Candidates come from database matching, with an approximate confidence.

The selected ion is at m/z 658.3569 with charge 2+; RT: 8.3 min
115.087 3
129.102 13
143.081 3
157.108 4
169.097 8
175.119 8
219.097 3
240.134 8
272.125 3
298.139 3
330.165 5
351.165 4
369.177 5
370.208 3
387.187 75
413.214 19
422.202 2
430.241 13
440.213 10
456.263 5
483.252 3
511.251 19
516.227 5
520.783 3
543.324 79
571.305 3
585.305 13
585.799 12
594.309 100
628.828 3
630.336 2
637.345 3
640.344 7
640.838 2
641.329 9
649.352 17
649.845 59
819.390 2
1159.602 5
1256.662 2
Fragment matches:
- 129.10: y1-H2O
- 387.19: y3-H2O
- 456.26: b9^2+
- 520.78: b10^2+
- 571.31: y11-H2O^2+
- 585.31: b11^2+
- 649.35: precursor-H2O^2+
- 649.85: precursor-NH3^2+
- 819.39: y8
- 1159.60: y11
ID: RNLIGSGGREEK (high, 90%)
Calculated monoisotopic mass: 1314.7004 Da
Bonds covered: 5 of 11
Protein: Peptide chain release factor 1 (prfA, B2UL99)
Protein positions: 294-305
Species: Akkermansia muciniphila
Precursor neutral mass: 1314.699 Da
Residues whose order the peaks leave open: N2-I4, G5-R9

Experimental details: Sample organism: Akkermansia muciniphila ATCC BAA-835. Sample details: strain: MucT (ATCC BAA-835); material: cells; medium: basal medium; treatment: vehicle control; time: 21 h. Protease used: trypsin. The instrument in this experiment was Orbitrap Exploris 480; ions were fragmented by HCD.